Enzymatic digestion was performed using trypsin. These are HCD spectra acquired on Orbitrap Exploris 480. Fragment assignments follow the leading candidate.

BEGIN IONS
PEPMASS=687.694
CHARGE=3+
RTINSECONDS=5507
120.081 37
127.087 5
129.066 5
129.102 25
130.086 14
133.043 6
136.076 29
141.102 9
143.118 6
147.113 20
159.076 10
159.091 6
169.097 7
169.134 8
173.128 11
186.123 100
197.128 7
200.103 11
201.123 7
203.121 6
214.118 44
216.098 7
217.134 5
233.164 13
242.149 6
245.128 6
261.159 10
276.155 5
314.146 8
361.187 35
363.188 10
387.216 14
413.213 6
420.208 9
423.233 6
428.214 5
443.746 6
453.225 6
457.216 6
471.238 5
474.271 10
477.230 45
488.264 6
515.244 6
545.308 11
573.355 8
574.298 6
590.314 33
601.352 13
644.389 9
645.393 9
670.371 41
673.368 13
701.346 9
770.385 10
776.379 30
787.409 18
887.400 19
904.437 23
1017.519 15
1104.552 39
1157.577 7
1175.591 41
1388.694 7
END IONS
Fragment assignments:
147.113: y1 +K
276.155: y2 +E
363.188: y3 +S
420.208: y4 +G
477.230: y5 +G
590.314: y6 +L
776.379: y7 +E[Carbamidomethyl]
904.437: y8 +Q
1017.519: y9 +L
1104.552: y10 +S
1175.591: y11 +A
1388.694: y13 +NV
214.118: b2 +NV
361.187: b3 +F
474.271: b4 +I
545.308: b5 +A
673.368: b6 +Q
787.409: b7 +N
129.102: y1-H2O
130.086: y1-NH3
1157.577: y11-H2O
770.385: b7-NH3
186.123: a2
159.076: int AS
173.128: int SL-CO
200.103: int AQ
201.123: int SL
233.164: int FI-CO
242.149: int LQ
261.159: int FI
314.146: int AQN
413.213: int AQNV
428.214: int LQE[Carbamidomethyl]
515.244: int SLQE[Carbamidomethyl]
120.081: imm. F
Best candidate: NVFIAQNVASLQE[Carbamidomethyl]LGGSEK - 0.90
Modifications: carbamidomethylation on E13
Formula: C89H145N25O31
Calculated monoisotopic mass: 2060.0538 Da
Bond coverage: 17 of 18
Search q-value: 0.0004
Observed mass: 2060.060 Da